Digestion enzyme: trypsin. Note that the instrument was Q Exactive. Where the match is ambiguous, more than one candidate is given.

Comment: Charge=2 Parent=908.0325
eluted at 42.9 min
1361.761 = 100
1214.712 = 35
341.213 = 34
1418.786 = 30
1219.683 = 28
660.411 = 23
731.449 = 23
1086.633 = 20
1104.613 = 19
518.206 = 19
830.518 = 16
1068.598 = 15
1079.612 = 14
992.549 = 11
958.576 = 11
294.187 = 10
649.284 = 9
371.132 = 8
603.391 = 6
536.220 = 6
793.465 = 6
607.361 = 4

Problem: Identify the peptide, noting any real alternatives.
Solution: LNLIFQQQVAGPIVFK
Certainty: 99%

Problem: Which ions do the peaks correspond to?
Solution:
y5: 603.391
y6: 660.411
y7: 731.449
y8: 830.518
y9: 958.576
y10: 1086.633
y12: 1361.761

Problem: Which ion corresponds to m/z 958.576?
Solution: The ion y9 accounts for m/z 958.576: the last 9 residues (QVAGPIVFK), charge 1+.

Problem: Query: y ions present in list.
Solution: y5, y6, y7, y8, y9, y10 and y12.

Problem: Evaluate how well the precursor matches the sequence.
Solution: The computed m/z is 908.0300; the error is therefore +2.8 ppm.

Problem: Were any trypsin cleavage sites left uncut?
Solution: Missed sites: 0.